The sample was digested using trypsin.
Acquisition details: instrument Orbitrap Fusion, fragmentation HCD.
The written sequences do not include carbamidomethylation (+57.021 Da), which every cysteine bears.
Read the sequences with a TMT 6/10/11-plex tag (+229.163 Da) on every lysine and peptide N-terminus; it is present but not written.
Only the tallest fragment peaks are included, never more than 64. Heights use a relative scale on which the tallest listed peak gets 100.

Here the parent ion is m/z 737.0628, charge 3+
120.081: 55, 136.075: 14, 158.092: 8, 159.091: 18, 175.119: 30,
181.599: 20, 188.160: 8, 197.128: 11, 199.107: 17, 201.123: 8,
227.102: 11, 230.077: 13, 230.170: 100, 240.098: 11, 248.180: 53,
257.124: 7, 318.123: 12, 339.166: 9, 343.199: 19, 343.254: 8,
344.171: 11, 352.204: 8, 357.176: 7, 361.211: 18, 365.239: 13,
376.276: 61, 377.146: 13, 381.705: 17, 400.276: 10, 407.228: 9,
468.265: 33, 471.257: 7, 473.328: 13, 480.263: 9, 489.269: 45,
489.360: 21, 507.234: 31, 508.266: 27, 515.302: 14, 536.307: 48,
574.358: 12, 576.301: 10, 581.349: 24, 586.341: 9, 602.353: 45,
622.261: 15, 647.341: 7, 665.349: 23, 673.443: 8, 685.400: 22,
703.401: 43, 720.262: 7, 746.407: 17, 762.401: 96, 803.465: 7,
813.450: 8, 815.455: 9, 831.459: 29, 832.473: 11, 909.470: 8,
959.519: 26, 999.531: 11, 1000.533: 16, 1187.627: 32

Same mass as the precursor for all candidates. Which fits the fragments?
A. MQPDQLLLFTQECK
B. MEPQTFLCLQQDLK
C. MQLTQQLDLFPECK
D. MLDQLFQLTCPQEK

C
Matched b and y ions per candidate: 5 for A, 3 for B, 13 for C and 2 for D.

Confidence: very strong, 99%
Fragment ions: 376.276 is y1, 536.307 is y2, 665.349 is y3, 762.401 is y4, 381.705 is y4++, 909.470 is y5, 361.211 is b1, 489.269 is b2, 602.353 is b3, 703.401 is b4, 831.459 is b5, 959.519 is b6, 1187.627 is b8, 647.341 is y3-H2O, 471.257 is b2-H2O, 813.450 is b5-H2O, 574.358 is a3, 803.465 is a5, 199.107 is int PE-CO, 227.102 is int PE, 257.124 is int QQ, 343.199 is int QLT, 357.176 is int QLD, 120.081 is immonium F, 230.170 is cleaved tag